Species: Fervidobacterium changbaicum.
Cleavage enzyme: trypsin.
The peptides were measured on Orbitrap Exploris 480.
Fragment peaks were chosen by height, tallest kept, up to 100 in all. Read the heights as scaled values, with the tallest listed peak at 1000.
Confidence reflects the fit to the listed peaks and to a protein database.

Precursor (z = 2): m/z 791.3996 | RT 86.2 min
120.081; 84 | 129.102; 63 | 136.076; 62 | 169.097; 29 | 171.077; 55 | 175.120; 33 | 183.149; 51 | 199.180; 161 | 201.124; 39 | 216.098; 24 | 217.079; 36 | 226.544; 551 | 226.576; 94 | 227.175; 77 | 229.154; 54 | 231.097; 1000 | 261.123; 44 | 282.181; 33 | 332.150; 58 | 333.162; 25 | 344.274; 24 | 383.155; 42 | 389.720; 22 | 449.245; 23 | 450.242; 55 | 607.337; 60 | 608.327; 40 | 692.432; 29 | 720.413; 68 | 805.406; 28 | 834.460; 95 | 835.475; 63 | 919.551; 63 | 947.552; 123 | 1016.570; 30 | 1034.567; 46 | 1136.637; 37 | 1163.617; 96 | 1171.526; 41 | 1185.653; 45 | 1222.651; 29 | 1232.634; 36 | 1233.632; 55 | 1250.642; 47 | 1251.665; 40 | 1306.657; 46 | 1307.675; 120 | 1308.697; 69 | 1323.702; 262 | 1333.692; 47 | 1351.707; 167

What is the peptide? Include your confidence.
RFGFVLGGLSESTPD
Assignment confidence: 0.99

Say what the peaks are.
y2 231.097
y3 332.150
b5 607.337
b6 720.413
b8 834.460
b9 947.552
b10 1034.567
b11 1163.617
b12 1250.642
b13 1351.707
b10-H2O 1016.570
b12-H2O 1232.634
b12-NH3 1233.632
b13-H2O 1333.692
a9 919.551
a12 1222.651
a13 1323.702
internal LS 201.124
internal SE 217.079
immonium F 120.081

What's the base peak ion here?
The peak at m/z 231.097 belongs to y2, i.e. the last 2 residues (PD), charge 1+.

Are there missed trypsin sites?
1 left uncut: after R1.

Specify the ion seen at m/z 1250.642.
The ion b12 gives the peak at m/z 1250.642; it corresponds to the first 12 residues (RFGFVLGGLSES), charge 1+.

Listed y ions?
y2 and y3.